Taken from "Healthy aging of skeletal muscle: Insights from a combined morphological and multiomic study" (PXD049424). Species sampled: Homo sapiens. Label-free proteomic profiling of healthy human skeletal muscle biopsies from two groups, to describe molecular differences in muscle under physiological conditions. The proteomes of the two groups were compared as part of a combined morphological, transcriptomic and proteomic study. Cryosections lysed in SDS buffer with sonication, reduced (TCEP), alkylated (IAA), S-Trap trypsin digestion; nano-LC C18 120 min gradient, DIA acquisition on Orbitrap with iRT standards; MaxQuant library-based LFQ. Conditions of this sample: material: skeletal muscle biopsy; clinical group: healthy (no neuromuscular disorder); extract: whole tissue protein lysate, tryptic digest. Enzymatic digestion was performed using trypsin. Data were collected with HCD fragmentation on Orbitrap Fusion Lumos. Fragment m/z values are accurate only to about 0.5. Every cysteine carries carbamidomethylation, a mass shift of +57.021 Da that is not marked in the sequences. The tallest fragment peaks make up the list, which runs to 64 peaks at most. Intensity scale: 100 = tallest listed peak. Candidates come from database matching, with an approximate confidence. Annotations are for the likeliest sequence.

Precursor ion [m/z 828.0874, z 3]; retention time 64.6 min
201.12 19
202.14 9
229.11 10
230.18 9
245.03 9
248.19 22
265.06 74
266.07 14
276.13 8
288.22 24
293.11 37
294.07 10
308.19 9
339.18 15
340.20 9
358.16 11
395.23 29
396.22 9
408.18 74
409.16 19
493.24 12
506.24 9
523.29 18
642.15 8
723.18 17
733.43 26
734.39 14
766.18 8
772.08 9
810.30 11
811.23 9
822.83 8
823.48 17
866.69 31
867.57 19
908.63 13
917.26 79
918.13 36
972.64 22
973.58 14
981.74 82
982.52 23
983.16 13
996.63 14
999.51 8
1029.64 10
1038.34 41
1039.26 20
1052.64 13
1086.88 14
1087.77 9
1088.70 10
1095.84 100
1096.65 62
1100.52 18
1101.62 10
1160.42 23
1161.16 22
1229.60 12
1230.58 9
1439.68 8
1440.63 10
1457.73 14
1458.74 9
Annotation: 248.19 (y2), 265.06 (a2), 293.11 (b2), 395.23 (y3), 396.22 (y3 isotope), 408.18 (b3), 409.16 (b3 isotope), 493.24 (a4), 506.24 (y4-NH3), 523.29 (y4), 723.18 (y12++), 733.43 (y6), 734.39 (y6 isotope), 866.69 (y15++), 917.26 (y16++), 981.74 (y17++), 1038.34 (b9 or y18++), 1095.84 (y19++)
Ranked matches: {"YEDLETSAELRIEAEPIQFTK": "high, 99%"}
Chemical formula: C110H172N26O39
Monoisotopic mass: 2481.2275 Da
Precursor mass error: +5.2 ppm
Source protein: Titin (TTN, Q8WZ42)
Organism: Homo sapiens
Measured neutral mass: 2481.240 Da
Order not fixed by the main ion series: Y1-E2, S7-E9, L10-E15, P16-I17, T20-K21